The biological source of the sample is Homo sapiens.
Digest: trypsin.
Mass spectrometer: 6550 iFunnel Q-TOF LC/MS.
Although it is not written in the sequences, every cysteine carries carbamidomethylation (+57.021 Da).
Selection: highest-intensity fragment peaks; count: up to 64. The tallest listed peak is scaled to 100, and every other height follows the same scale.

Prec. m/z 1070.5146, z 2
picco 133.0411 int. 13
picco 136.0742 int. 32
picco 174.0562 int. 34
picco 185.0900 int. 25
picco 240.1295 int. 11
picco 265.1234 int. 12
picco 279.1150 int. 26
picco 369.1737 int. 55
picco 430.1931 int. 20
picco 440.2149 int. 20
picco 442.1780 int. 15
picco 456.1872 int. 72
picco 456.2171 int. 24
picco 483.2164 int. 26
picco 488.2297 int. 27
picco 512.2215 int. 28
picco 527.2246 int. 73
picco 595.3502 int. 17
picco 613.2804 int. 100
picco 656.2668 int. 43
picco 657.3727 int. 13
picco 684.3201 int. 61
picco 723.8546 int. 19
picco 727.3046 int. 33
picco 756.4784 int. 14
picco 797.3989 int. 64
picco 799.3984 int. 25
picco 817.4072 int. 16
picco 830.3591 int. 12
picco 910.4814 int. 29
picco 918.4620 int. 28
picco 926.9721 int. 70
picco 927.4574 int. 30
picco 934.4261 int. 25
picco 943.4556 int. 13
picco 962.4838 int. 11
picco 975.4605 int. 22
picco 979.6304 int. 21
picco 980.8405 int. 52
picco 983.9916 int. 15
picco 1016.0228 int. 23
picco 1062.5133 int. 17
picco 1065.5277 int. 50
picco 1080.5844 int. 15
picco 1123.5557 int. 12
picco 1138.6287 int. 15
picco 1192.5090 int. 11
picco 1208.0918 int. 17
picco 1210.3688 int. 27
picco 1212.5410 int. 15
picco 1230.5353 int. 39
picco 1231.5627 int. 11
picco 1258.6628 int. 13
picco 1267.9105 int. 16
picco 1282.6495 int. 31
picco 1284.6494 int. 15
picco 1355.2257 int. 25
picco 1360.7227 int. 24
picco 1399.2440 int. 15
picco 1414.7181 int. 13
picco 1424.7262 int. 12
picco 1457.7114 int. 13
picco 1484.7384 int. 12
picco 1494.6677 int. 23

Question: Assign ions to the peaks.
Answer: y(5) 613.28; y(6) +A 684.32; y(7) +L 797.40; y(8) +L 910.48; y(13) 1484.74; y(17)++ 926.97; y(18)++ +N 983.99; b(1) +[+42.0106]-M 174.06; b(4) +NPA 456.19; b(5) +A 527.22; b(6) +E 656.27; b(7) +A 727.30; b(11) 1230.54; y(17)-NH3++ 918.46; y(18)-NH3++ 975.46; b(11)-H2O 1212.54; internal-PAAE 369.17; imm Y 136.07

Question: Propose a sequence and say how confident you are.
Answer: [+42.0106]-MNPAAEAEFNILLATDSYK (99%)

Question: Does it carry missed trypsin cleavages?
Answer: No.

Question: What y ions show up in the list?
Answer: y5, y6, y7, y8, y13, y17 and y18.

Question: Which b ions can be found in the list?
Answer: b1, b4, b5, b6, b7 and b11.